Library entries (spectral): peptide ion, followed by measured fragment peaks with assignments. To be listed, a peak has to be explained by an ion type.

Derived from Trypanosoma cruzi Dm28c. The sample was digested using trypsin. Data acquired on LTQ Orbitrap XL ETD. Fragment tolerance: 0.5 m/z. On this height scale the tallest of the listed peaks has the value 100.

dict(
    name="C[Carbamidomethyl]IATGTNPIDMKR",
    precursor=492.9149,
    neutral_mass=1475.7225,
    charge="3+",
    mass=[246.11, 274.03, 345.23, 380.40, 434.30, 446.31, 516.44, 549.28, 566.95, 593.46, 602.51, 700.35, 759.42],
    ab=[19, 7, 4, 6, 3, 6, 13, 9, 17, 9, 100, 4, 4],
    annotation=["a2", "b2", "b3", "y6(2+)", "y3", "b4", "y9(2+)", "y4", "y10(2+)", "y11-18(2+)", "y11(2+)", "b7-18", "y6"]
)
ID confidence: 99%

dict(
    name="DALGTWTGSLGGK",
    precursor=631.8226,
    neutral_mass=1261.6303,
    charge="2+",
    mass=[261.10, 300.18, 374.21, 430.19, 440.22, 444.70, 458.24, 461.28, 473.35, 518.31, 519.38, 529.93, 538.88, 565.23, 601.38, 727.30, 745.38, 746.29, 805.41, 806.40, 906.45, 907.51, 963.46, 964.45, 984.54, 1059.53, 1076.54],
    ab=[13, 17, 13, 5, 17, 17, 16, 9, 34, 58, 6, 100, 61, 6, 8, 17, 14, 5, 76, 29, 23, 10, 85, 35, 10, 9, 6],
    annotation=["y3", "b3", "y4", "a5", "b5-18", "y9-18(2+)", "b5", "y5", "y10-18(2+)", "y6", "y6+i", "y11-18(2+)", "y11(2+)", "y12-18(2+)", "y7-18", "b7-18", "b7", "b7+i", "y8", "y8+i", "y9", "y9+i", "y10", "y10+i", "b10-18", "b11", "y11"]
)
ID confidence: 99%

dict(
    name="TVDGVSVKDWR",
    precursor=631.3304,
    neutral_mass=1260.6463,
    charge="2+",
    mass=[299.16, 344.20, 355.21, 361.21, 362.21, 454.31, 473.89, 476.27, 531.46, 541.31, 586.33, 587.44, 604.45, 605.36, 703.47, 790.42, 791.45, 883.49, 901.45, 902.45, 946.56, 1061.50, 1062.54],
    ab=[3, 4, 3, 100, 14, 3, 11, 3, 16, 3, 10, 3, 11, 5, 6, 28, 7, 7, 75, 26, 3, 10, 6],
    annotation=["b3-17", "y2-17", "b4-18", "y2", "y2+i", "b5-18", "y8(2+)", "y3", "y9(2+)", "b6-18", "y4-18", "y4-18+i", "y4", "y4+i", "y5", "y6", "y6+i", "b9-18", "b9", "b9+i", "y8", "y9", "y9+i"]
)
ID confidence: 99%

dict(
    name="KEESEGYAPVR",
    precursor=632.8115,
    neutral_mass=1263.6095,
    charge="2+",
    mass=[240.06, 371.24, 442.32, 588.31, 603.24, 604.24, 605.34, 606.35, 662.38, 663.36, 791.39, 792.45, 823.36, 878.44, 879.43, 894.33, 1007.47, 1008.44, 1118.48, 1136.49, 1137.53],
    ab=[13, 26, 41, 22, 36, 16, 41, 18, 100, 40, 38, 13, 11, 60, 30, 17, 79, 36, 11, 83, 49],
    annotation=["b2-18", "y3", "y4", "y5-17", "b5", "b5+i", "y5", "y5+i", "y6", "y6+i", "y7", "y7+i", "b7", "y8", "y8+i", "b8", "y9", "y9+i", "y10-18", "y10", "y10+i"]
)
ID confidence: 99%